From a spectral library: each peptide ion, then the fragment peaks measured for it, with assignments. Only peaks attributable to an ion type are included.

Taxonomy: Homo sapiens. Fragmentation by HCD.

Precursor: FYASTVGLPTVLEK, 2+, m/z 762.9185
120.0807 47 imm F
129.1021 2 y1-H2O
130.0862 3 y1-NH3
136.0755 53 imm Y
147.1127 6 y1
159.0760 3 int AS
173.1285 2 int TV-CO
181.0969 4 int PT-H2O
199.1078 3 int PT
201.1228 2 int TV
207.1122 3 int YA-CO
235.1070 6 int YA
258.1444 5 y2-H2O
276.1548 6 y2
280.1649 5 int PTV-H2O
283.1436 100 a2
298.1756 7 int PTV
304.1298 4 int YAS-H2O
311.1386 62 b2
322.1390 3 int YAS
382.1755 23 b3
389.2387 14 y3
411.2593 7 int LPTV
451.1969 4 b4-H2O
469.2074 3 b4
488.3083 7 y4
519.8129 2 y10-H2O²⁺
540.3019 6 int PTVLE
552.2421 5 b5-H2O
589.3546 2 y5
668.3965 4 y6-H2O
686.4072 63 y6
799.4913 10 y7
856.5127 62 y8
955.5809 26 y9
1056.6301 15 y10
1143.6608 23 y11
1196.6825 2 y12-H2O
1214.6974 28 y12
How sure: 0.99

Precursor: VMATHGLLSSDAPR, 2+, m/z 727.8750
110.0713 28 imm H
173.0921 4 int AT
175.1189 5 y1
195.0875 9 int HG
203.1210 18 a2
231.1160 23 b2
239.1145 5 int TH
255.1460 5 y2-NH3
272.1731 5 y2
302.1531 7 b3
343.2088 54 y3
385.1918 4 b4-H2O
512.2656 9 a5
522.2516 6 b5-H2O
526.7783 56 y10²⁺
540.2590 9 b5
545.2709 5 y5
577.3032 7 y11²⁺
597.2811 7 b6
612.8181 15 y12²⁺
632.3032 30 y6
678.3460 6 y13²⁺
710.3561 8 b7
718.8685 8 precursor-H2O²⁺
745.3893 32 y7
858.4648 28 y8
915.4879 100 y9
1052.5380 31 y10
1153.6040 8 y11
1224.6318 15 y12
How sure: 0.99